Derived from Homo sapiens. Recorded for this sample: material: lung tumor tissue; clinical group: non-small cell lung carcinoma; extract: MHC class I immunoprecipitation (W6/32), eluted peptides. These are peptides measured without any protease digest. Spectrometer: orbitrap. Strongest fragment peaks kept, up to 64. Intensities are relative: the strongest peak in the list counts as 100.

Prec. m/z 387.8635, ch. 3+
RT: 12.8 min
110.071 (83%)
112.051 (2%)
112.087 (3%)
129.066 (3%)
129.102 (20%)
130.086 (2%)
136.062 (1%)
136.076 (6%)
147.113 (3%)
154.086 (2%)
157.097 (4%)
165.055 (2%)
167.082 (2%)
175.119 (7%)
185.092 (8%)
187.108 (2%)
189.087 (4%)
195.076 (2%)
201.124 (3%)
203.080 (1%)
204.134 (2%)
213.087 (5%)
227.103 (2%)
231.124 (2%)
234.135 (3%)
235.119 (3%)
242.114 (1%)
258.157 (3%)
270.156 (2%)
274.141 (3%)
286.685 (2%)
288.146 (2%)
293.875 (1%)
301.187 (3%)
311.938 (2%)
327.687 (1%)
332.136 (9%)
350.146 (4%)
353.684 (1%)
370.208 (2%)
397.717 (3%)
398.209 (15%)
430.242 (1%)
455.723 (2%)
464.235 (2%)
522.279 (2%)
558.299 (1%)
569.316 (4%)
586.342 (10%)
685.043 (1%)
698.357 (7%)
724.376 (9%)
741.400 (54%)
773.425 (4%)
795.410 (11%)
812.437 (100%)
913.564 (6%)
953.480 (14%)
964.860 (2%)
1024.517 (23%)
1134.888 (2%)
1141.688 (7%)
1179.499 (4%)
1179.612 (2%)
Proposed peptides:
  HPDPERRPSA (secure)
Mods: none; Precursor error: +0.0 ppm; Explained intensity: 61%; From protein: Wee1-like protein kinase (WEE1, P30291); Protein positions: 551-560; Species: Homo sapiens; Precursor neutral mass: 1160.569 Da; Stretches of unproven order: P4-E5, P8-A10
Fragment assignments:
ion	m/z
H immonium	110.071
R-NH3 immonium	112.087
internal PS-CO	157.097
internal PS-H2O	167.082
internal PS	185.092
internal PD	213.087
internal PE	227.103
b2	235.119
y3	274.141
b3-H2O	332.136
b3	350.146
y7-H2O²⁺	397.717
y7-NH3²⁺	398.209
y4	430.242
y8-NH3²⁺	455.723
y8²⁺	464.235
y5-NH3	569.316
y5	586.342
y6-NH3	698.357
y7-NH3	795.410
y7	812.437
y9	1024.517